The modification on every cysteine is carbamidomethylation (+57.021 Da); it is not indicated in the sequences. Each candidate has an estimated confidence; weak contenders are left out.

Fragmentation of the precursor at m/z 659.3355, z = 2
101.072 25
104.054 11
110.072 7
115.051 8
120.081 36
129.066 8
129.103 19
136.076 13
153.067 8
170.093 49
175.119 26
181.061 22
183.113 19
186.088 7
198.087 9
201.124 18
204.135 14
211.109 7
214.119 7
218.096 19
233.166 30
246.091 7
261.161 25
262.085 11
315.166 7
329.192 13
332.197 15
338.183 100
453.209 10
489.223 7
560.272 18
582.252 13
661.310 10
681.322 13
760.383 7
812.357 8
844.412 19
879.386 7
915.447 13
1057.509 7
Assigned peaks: 175.119 [y(1) +R] | 329.192 [y(3) +PG] | 489.223 [y(4) +C] | 560.272 [y(5) +A] | 844.412 [y(8) +GQV] | 915.447 [y(9) +A] | 1057.509 [y(11) +AA] | 261.161 [b(2) +FL] | 332.197 [b(3) +A] | 233.166 [a(2)] | 214.119 [int. AAA] | 101.072 [Q immonium] | 120.081 [F immonium]
ID: FLAAAGQVACPGR [0.90]
Mods: only the fixed ones; Calculated mass: 1316.6659 Da; Error: -7.2 ppm; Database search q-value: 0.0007; Species: Sordaria macrospora; Observed mass: 1316.656 Da; Order not fixed by the main ion series: F1-L2, G6-V8, P11-G12

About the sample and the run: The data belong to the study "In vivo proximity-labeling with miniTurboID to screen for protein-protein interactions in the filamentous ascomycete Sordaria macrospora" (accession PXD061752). The sample originates from Sordaria macrospora. The protease here was trypsin. The instrument used was Q Exactive HF. The software merged each recognised isotope cluster into one peak at charge 1.